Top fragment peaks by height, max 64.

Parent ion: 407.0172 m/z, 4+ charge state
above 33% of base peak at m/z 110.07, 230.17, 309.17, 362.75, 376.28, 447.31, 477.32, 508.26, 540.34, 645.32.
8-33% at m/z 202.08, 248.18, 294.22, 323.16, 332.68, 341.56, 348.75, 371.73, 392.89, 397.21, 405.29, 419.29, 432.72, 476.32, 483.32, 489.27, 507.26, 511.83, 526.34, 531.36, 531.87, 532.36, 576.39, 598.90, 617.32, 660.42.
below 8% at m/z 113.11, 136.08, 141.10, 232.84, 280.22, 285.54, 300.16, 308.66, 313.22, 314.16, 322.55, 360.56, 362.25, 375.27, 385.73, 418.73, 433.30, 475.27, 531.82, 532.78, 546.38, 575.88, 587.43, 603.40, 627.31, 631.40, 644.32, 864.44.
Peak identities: 110.07: imm(H), 230.17: intact tag, 294.22: b(1)++, 322.55: b(4)+++, 341.56: b(5)+++, 360.56: b(6)+++, 362.75: b(2)++, 376.28: y(1), 419.29: b(3)++, 447.31: y(2), 483.32: b(4)++, 511.83: b(5)++, 531.82: b(6)-NH3++, 540.34: b(6)++, 546.38: y(3), 587.43: b(1), 603.40: y(4), 660.42: y(5)
Likeliest peptide: [TMT6plex]-K[TMT6plex]HLQGGVAK[TMT6plex]
Confidence: 0.99
Competing matches: none found
Modified residues: a TMT 6/10/11-plex tag on the N-terminus, a TMT 6/10/11-plex tag on K1 and a TMT 6/10/11-plex tag on K9
Calculated monoisotopic mass: 1624.0393 Da
Mass error: +0.2 ppm
Cleavages seen: 8 of 8
Order taken from the database: none

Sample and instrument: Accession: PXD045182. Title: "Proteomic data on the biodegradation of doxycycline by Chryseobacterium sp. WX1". The sample material stems from Chryseobacterium sp. P567. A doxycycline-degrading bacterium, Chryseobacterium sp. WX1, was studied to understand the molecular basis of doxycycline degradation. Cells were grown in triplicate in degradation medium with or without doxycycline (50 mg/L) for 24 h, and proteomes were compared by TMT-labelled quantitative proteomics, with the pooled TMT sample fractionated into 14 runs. Sample details: strain: WX1; material: cells; time: 24 h; medium: doxycycline degradation medium. Proteolytic enzyme: trypsin. Instrument = Orbitrap Exploris 480; fragmentation = HCD.